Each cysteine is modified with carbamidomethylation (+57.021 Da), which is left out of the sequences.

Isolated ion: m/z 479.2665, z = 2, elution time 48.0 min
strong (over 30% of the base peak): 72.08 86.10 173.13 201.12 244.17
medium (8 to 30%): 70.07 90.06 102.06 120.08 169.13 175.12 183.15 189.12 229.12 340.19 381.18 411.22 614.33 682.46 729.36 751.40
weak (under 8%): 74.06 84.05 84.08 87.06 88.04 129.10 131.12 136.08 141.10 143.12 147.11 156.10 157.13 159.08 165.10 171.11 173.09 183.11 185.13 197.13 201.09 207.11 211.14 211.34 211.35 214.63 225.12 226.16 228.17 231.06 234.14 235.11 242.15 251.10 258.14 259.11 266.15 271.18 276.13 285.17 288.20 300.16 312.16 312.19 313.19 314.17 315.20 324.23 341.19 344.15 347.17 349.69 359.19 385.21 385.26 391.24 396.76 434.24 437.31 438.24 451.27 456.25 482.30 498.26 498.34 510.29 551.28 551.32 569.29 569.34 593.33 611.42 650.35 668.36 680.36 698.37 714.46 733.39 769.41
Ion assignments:
y1 +A: 90.06
y2 +V: 189.12
b2 +SL: 201.12
b3 +G: 258.14
b4 +T: 359.19
b5 +P: 456.25
b6 +I: 569.34
b7 +E: 698.37
b8 +A: 769.41
y2-H2O: 171.11
y3-H2O: 242.15
b2-H2O: 183.11
b4-H2O: 341.19
b5-H2O: 438.24
b6-H2O: 551.32
b7-H2O: 680.36
b8-H2O: 751.40
a2: 173.13
internal GT: 159.08
internal EA-CO: 173.09
internal PI-CO: 183.15
internal EA: 201.09
internal PI: 211.14
internal EAV: 300.16
internal TPI: 312.19
internal IEA: 314.17
internal PIE: 340.19
internal PIEA: 411.22
internal PIEAV: 510.29
imm(P): 70.07
imm(V): 72.08
imm(T): 74.06
imm(E-H2O): 84.05
imm(L/I): 86.10
imm(E): 102.06
Sequences that fit:
* SLGTPIEAVA - 99%
Molecular formula: C42H72N10O15
Calculated mass: 956.5179 Da
Error: +0.6 ppm
Backbone bonds with an ion: 8 of 9
Organism: Synechocystis sp.
Observed mass: 956.518 Da

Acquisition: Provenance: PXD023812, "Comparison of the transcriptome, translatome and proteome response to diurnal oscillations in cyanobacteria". The sample was taken from Synechocystis sp. PCC 6803 substr. GT-I. Sample conditions: strain: PCC 6803 substrain GT-I; material: cells; medium: BG-11; setting: turbidostat photobioreactor, artificial day-night light regime, 7% CO2. Proteolysis: trypsin. Acquisition: HCD on Q Exactive HF.